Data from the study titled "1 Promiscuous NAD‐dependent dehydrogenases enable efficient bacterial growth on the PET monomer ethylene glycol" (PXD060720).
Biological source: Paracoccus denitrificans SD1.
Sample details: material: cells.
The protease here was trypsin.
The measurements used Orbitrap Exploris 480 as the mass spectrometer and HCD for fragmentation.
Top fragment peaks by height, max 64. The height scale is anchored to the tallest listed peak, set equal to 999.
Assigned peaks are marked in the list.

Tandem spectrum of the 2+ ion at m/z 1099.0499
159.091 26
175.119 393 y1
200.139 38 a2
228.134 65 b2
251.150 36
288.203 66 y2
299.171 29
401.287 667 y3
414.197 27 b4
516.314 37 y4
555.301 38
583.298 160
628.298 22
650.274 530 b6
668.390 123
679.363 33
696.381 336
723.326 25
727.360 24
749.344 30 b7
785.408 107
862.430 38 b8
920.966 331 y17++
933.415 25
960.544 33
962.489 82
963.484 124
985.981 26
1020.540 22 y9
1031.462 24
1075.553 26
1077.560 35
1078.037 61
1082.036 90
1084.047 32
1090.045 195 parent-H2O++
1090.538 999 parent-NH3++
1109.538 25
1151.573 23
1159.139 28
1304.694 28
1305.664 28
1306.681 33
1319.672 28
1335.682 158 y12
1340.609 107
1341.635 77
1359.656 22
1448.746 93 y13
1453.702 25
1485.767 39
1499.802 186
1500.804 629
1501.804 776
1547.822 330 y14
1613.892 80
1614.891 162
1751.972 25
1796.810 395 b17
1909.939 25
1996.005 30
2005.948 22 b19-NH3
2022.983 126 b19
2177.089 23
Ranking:
1. NLEGVDVLPSMGANVYDILR, carrying a sodium ion in place of a proton (+21.982 Da) at an undetermined site (90%)
From protein: Large ribosomal subunit protein uL4 (rplD, A1B028) | Observed mass: 2196.085 Da